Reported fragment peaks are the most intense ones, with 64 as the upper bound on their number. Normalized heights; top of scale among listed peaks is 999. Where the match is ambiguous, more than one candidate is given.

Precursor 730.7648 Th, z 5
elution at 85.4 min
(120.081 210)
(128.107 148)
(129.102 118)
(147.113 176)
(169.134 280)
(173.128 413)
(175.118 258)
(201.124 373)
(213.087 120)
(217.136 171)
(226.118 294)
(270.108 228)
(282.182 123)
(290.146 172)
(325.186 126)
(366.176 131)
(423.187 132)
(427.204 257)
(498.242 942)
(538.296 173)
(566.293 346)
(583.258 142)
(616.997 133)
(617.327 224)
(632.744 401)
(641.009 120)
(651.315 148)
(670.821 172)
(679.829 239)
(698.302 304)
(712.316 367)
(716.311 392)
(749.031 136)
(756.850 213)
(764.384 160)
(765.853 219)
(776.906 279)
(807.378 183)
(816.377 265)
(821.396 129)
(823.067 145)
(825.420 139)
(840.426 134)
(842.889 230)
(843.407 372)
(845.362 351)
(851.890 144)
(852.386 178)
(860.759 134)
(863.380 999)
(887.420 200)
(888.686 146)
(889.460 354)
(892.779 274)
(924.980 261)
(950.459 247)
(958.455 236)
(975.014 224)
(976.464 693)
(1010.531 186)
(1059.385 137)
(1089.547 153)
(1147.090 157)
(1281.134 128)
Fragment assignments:
120.081  imm F
173.128  a2
175.118  y1
201.124  b2
213.087  int PD
226.118  int PQ
270.108  int DGP
282.182  b3-H2O
290.146  y2
325.186  int PQV
366.176  int VEH
423.187  y6-H2O^2
427.204  y3
498.242  y4
538.296  a5
566.293  b5
651.315  y10^2
670.821  y11-H2O^2
679.829  y11^2
698.302  y5-H2O
716.311  y5
749.031  y20^3
756.850  y13-H2O^2
765.853  y13^2
776.906  b13^2
807.378  y14-H2O^2
816.377  y14^2
842.889  y15-H2O^2
845.362  y6-H2O
851.890  y15^2
852.386  y15^2+i
863.380  y6
887.420  y16^2
889.460  b15^2
958.455  y7-H2O
976.464  y7
1089.547  y8
1281.134  b24^2
Putative IDs:
  VTVEHPDKLEEKFPQVAATGDGPDIIFW[Dioxidation]AHDR	0.90
Mods: dioxidation on W28
Chemical formula: C164H245N43O52
Calculated mass: 3648.7849 Da
Precursor mass error: +0.8 ppm
Bond coverage: 19 of 31
From protein: Maltose/maltodextrin-binding periplasmic protein (malE, P0AEX9)
Position in protein: 61-92

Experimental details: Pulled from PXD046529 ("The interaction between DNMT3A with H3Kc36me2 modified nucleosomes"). Sample origin: Homo sapiens. Sample conditions: material: recombinant DNMT3A1 (1-427) in complex with H3Kc36me2 nucleosomes; treatment: EDC/sulfo-NHS cross-linking; extract: gel bands above DNMT3A1 1-427, tryptic digest. The protease here was trypsin. Spectrometer: Orbitrap Fusion Lumos.